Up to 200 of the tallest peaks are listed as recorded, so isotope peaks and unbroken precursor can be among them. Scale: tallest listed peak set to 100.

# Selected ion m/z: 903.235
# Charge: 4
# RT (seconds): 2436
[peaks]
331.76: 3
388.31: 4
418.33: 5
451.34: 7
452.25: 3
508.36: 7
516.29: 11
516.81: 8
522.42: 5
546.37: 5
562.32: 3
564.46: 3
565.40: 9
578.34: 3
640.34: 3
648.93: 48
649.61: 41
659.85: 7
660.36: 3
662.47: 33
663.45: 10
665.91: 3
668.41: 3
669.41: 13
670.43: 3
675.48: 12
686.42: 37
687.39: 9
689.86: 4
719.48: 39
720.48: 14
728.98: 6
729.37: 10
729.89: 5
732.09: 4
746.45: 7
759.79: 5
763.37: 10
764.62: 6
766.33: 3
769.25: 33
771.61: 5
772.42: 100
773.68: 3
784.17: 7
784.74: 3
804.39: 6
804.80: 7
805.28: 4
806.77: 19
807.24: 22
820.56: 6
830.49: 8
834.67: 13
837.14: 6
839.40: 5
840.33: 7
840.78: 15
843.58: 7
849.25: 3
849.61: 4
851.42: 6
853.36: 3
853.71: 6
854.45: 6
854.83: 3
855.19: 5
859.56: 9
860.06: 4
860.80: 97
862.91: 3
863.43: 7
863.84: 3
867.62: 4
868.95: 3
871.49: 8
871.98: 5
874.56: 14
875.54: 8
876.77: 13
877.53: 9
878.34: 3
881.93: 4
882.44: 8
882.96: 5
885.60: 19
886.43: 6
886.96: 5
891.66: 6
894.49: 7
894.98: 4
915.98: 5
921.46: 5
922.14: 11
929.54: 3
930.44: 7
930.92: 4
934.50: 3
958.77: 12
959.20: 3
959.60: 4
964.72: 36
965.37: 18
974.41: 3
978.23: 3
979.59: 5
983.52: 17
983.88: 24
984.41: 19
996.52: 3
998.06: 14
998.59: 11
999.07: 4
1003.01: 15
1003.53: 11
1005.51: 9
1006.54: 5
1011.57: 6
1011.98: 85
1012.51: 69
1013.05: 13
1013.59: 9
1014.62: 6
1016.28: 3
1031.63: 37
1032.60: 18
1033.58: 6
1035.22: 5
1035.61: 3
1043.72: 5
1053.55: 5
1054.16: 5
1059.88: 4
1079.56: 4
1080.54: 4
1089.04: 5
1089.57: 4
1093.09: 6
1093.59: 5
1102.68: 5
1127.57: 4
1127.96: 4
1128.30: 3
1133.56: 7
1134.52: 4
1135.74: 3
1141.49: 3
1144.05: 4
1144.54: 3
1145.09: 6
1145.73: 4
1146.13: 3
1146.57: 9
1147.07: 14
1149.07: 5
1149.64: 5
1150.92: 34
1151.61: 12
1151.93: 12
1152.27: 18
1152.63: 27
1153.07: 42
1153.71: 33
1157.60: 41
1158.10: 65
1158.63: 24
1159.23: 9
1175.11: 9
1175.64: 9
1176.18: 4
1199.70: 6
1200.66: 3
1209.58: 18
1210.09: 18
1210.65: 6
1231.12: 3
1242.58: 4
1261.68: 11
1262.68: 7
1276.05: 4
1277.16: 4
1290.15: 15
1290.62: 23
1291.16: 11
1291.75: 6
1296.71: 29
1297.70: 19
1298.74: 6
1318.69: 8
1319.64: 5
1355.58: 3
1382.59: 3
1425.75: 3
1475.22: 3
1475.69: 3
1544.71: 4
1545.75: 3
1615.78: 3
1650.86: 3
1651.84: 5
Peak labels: 418.33 -> b_1, 451.34 -> y_1, 508.36 -> y_2, 516.29 -> y_8^2, 546.37 -> b_2, 565.40 -> y_3, 648.93 -> y_11^2, 662.47 -> y_4, 663.45 -> y_4 iso1, 675.48 -> b_3, 719.48 -> y_5, 720.48 -> y_5 iso1, 729.37 -> b_4-NH3 or b_14^3, 746.45 -> b_4, 772.42 -> b_15^3, 860.80 -> b_18^3, 874.56 -> b_5, 875.54 -> b_5 iso1, 922.14 -> b_20^3, 934.50 -> y_7, 964.72 -> b_21^3, 983.88 -> b_22^3, 998.06 -> y_14^2, 1005.51 -> b_6, 1006.54 -> b_6 iso1, 1031.63 -> y_8, 1032.60 -> y_8 iso1, 1102.68 -> y_9, 1133.56 -> b_7, 1134.52 -> b_7 iso1, 1147.07 -> y_17^2, 1158.10 -> b_15^2, 1175.11 -> y_18^2, 1199.70 -> y_10, 1200.66 -> y_10 iso1, 1261.68 -> b_8, 1262.68 -> b_8 iso1, 1290.15 -> b_18^2, 1296.71 -> y_11, 1297.70 -> y_11 iso1, 1318.69 -> b_9, 1319.64 -> b_9 iso1, 1425.75 -> y_12, 1544.71 -> b_11, 1545.75 -> b_11 iso1, 1615.78 -> b_12
Ranking:
1. (+304.21)-LQEAQMQQGPEAHK(+304.21)EPPAPSQGPGGK(+304.21), probability 0.99
Mods: a TMTpro tag on the N-terminus, a TMTpro tag on K14 and a TMTpro tag on K26; Monoisotopic mass: 3608.9191 Da; Protein: mRNA export factor GLE1 (GLE1, Q53GS7); Taxon: Homo sapiens; Order not shown by the fragments: P10-E11, H13-K14

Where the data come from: Species sampled: Homo sapiens. Ramos cells treated with competitors (50 µM, 3 h) then alkyne probes (10 µM, 1 h); lysate click-conjugated to biotin-azide, streptavidin-enriched, on-bead trypsin digest, TMT labelled, fractionated; C18 nanoLC, Orbitrap MS3-based TMT quantification. Proteolytic enzyme: trypsin. Fragmentation | CID. Fragment masses are of low resolution, good to about 0.5 m/z.